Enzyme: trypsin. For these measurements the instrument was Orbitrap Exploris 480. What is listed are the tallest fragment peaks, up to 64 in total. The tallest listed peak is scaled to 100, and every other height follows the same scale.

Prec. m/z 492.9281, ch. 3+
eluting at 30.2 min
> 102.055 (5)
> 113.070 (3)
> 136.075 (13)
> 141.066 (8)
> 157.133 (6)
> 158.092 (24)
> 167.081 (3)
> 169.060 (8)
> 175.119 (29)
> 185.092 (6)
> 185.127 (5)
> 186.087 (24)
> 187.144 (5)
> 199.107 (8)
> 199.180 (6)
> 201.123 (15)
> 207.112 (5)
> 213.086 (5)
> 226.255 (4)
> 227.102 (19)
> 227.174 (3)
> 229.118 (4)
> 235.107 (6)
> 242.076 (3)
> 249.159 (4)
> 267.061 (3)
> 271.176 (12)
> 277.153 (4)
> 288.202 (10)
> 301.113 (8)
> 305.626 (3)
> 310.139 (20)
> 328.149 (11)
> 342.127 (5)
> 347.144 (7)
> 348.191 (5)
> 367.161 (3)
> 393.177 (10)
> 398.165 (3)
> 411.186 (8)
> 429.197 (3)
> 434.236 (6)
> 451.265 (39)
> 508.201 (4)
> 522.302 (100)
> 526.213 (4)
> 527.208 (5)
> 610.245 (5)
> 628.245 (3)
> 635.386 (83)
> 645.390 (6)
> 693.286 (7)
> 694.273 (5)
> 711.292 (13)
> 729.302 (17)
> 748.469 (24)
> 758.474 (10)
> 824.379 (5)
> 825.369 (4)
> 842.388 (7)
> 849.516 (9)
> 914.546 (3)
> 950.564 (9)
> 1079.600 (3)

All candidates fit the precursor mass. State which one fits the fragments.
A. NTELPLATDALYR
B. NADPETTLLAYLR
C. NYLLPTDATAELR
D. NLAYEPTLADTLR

Answer: B, NADPETTLLAYLR. Tally of matched b and y ions: 3 for A, 15 for B, 2 for C and 2 for D.

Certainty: 99%
Labelled peaks:
ion	m/z
immonium E	102.055
immonium Y	136.075
LA-CO internal	157.133
a(2)	158.092
b(2)-NH3	169.060
y(1)	175.119
DP-CO internal	185.092
LA internal	185.127
b(2)	186.087
PE-CO internal	199.107
LL-CO internal	199.180
AY-CO internal	207.112
DP internal	213.086
PE internal	227.102
LL internal	227.174
AY internal	235.107
YL-CO internal	249.159
y(2)-NH3	271.176
YL internal	277.153
y(2)	288.202
b(3)	301.113
PET-H2O internal	310.139
PET internal	328.149
DPE internal	342.127
LAY internal	348.191
b(4)	398.165
PETT internal	429.197
y(3)-NH3	434.236
y(3)	451.265
y(4)	522.302
b(5)	527.208
b(6)-H2O	610.245
y(5)	635.386
b(7)-H2O	711.292
b(7)	729.302
y(6)	748.469
b(8)-H2O	824.379
b(8)	842.388
y(7)	849.516
y(8)	950.564
y(9)	1079.600